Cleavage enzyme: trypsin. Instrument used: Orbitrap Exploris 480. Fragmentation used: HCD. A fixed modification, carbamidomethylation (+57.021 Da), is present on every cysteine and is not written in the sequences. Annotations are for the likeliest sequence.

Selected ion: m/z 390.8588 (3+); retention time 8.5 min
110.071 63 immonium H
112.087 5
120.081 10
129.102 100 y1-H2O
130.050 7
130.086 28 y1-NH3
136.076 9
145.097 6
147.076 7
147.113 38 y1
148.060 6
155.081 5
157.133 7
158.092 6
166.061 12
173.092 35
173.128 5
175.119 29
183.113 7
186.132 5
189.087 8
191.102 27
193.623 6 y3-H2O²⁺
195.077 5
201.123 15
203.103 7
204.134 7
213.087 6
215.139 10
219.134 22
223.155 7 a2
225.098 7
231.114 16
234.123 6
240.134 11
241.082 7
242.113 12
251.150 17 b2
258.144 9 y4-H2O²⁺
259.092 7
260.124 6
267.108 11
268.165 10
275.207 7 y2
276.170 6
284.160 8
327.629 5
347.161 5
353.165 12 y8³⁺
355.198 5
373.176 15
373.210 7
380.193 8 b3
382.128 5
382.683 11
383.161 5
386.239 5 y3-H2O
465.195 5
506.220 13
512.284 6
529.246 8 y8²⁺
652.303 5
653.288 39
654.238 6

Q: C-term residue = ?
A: It is lysine (K).

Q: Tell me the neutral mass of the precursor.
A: The value is 1169.555 Da, the product of (m/z − 1.00728) and 3.

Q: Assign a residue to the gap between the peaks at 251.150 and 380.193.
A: The residue mass of glutamate (E) is 129.043, which matches the gap of 129.043.

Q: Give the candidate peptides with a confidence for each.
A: LHEEEEEKK
Confidence: 98%